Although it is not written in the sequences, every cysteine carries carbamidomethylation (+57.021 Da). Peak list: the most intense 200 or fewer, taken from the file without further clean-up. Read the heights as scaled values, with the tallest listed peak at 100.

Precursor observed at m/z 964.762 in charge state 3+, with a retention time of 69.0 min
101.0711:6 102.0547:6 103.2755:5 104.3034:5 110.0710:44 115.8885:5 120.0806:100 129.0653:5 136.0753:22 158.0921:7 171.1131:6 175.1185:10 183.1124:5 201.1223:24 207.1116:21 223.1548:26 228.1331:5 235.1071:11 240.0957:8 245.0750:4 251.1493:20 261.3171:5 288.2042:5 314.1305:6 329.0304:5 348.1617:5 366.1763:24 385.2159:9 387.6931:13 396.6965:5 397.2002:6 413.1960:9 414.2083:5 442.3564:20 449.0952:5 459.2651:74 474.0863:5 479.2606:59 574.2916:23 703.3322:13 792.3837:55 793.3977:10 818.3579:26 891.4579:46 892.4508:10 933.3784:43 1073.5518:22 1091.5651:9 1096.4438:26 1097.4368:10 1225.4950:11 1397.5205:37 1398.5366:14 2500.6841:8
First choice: HIDLPTDVLSFEQGDEYDDEDGNLR (99%)
Elemental formula: C123H182N32O49
Bond coverage: 16 of 24
From protein: Endoribonuclease YbeY (ybeY, A0AA87TER9)
What each peak is:
ion	m/z
immonium Q	101.0711
immonium E	102.0547
immonium H	110.0710
immonium F	120.0806
immonium Y	136.0753
y1-NH3	158.0921
y1	175.1185
int LS-H2O	183.1124
int LS	201.1223
int SF-CO	207.1116
a2	223.1548
int NL	228.1331
int SF	235.1071
int DE	245.0750
b2	251.1493
y2	288.2042
int PTD	314.1305
b3-H2O	348.1617
b3	366.1763
y3-NH3	385.2159
b7-H2O 2+	387.6931
b7 2+	396.6965
y4	459.2651
b4	479.2606
y5	574.2916
y6	703.3322
b7	792.3837
y7	818.3579
b8	891.4579
y8	933.3784
b10-H2O	1073.5518
b10	1091.5651
y9	1096.4438
y10	1225.4950
y12	1397.5205

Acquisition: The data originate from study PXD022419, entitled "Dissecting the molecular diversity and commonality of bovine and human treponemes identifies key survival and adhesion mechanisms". Conditions of this sample: material: cell pellet. The protease here was trypsin. Data were collected on Q Exactive.